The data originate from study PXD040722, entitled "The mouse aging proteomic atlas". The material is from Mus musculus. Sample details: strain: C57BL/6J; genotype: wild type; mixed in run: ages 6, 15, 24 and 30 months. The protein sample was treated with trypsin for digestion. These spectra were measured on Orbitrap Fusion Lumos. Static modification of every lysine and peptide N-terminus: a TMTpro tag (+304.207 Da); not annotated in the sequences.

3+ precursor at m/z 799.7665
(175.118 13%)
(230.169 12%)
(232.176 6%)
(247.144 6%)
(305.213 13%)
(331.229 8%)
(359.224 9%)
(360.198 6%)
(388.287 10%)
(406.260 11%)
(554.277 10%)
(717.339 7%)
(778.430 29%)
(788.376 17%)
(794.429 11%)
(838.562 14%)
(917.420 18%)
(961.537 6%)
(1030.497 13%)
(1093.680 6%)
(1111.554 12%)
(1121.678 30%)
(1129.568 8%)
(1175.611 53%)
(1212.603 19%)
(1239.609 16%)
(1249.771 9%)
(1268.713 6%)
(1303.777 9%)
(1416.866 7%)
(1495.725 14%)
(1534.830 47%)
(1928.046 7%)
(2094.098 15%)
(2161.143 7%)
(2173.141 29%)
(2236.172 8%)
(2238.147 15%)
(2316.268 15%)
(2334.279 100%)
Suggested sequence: TKPADM(+15.99)VIEAYGHGQR
How sure: 99%
Other contenders: none
Modifications: oxidation on M6 | Elemental formula: C92[13C]14H171N25[15N]4O31S | Precursor error: +0.4 ppm | Bonds covered: 11 of 15 | Protein: Pyridoxal phosphate homeostasis protein (Plpbp, Q9Z2Y8) | Neutral mass: 2396.278 Da
Assigned peaks: 175.118 y1, 360.198 y3, 554.277 y5, 717.339 y6, 788.376 y7, 917.420 y8, 1030.497 y9, 1129.568 y10, 406.260 b1, 838.562 b2, 1121.678 b5, 1268.713 b6, 1111.554 y10-18, 1212.603 y11-64, 1495.725 y14-64, 1303.777 b7-64, 1416.866 b8-64, 1093.680 a5, 778.430 precursor-64(3+), 305.213 tag ion